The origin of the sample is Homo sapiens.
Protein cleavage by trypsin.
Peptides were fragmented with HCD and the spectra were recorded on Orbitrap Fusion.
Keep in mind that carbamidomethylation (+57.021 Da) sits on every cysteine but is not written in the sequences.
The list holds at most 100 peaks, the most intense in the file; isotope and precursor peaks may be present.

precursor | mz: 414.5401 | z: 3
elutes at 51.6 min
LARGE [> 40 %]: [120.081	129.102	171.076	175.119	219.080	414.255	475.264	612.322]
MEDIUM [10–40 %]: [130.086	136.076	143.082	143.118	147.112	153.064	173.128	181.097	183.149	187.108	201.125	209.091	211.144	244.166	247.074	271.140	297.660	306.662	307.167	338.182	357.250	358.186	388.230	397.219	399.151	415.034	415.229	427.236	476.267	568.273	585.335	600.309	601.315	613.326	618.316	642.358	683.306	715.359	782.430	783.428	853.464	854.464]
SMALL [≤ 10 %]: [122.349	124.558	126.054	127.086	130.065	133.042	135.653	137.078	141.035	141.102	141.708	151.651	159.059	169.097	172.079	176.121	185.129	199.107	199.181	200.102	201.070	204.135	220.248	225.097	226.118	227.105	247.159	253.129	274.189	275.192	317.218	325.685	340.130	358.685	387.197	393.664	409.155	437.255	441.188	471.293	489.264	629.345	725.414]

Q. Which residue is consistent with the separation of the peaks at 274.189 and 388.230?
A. That is a gap of 114.041, so it matches asparagine (N) (residue mass 114.043).

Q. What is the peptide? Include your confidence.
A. DMAAAGLHSNVR
Probability: 99%

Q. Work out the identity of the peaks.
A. 175.119 [y1] | 176.121 [y1 iso1] | 200.102 [int(AAG)] | 219.080 [a2] | 247.074 [b2] | 271.140 [int(AAAG)] | 274.189 [y2] | 297.660 [y5-H2O++] | 306.662 [y5++] | 307.167 [y5++ iso1] | 338.182 [int(LHS)] | 388.230 [y3] | 427.236 [y8++] | 475.264 [y4] | 476.267 [y4 iso1] | 489.264 [y10-H2O++] | 612.322 [y5] | 613.326 [y5 iso1] | 725.414 [y6] | 782.430 [y7] | 783.428 [y7 iso1] | 853.464 [y8] | 854.464 [y8 iso1]

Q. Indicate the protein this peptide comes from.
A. Anaphase-promoting complex subunit 7 (ANAPC7, Q9UJX3), residues 9 to 20.

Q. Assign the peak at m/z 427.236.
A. That's y8++ at m/z 427.236, in other words the last 8 residues (AGLHSNVR), charge 2+.

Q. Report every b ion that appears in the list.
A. b2.